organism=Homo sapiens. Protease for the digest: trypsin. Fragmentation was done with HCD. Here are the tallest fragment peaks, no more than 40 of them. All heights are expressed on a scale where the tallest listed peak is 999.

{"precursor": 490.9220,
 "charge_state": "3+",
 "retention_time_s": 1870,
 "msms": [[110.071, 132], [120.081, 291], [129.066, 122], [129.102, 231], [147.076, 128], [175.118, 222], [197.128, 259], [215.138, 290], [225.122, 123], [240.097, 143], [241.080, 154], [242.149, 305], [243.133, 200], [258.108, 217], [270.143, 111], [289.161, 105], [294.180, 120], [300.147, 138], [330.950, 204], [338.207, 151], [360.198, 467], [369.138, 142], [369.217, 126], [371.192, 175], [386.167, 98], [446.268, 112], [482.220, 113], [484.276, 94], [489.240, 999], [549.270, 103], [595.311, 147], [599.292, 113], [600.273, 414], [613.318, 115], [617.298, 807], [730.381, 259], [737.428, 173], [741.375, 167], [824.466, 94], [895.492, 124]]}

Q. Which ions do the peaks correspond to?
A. 175.118 y1, 215.138 a2, 225.122 b2-H2O, 242.149 internal LQ, 243.133 b2, 258.108 internal QQ[Deamidated], 289.161 y2, 300.147 y5-H2O^2, 338.207 b3-H2O, 360.198 y3, 371.192 internal LQQ[Deamidated], 386.167 internal QQ[Deamidated]Q, 484.276 b4, 489.240 y4, 549.270 y9-H2O^2, 595.311 b5-H2O, 599.292 y5-H2O, 600.273 y5-NH3, 613.318 b5, 617.298 y5, 730.381 y6, 741.375 b6

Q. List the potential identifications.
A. ELLQQ[Deamidated]QLQEANR (highly likely, 85%) or ELLQ[Deamidated]QQLQEANR (less likely, 10%)
These differ only in where the modification sits.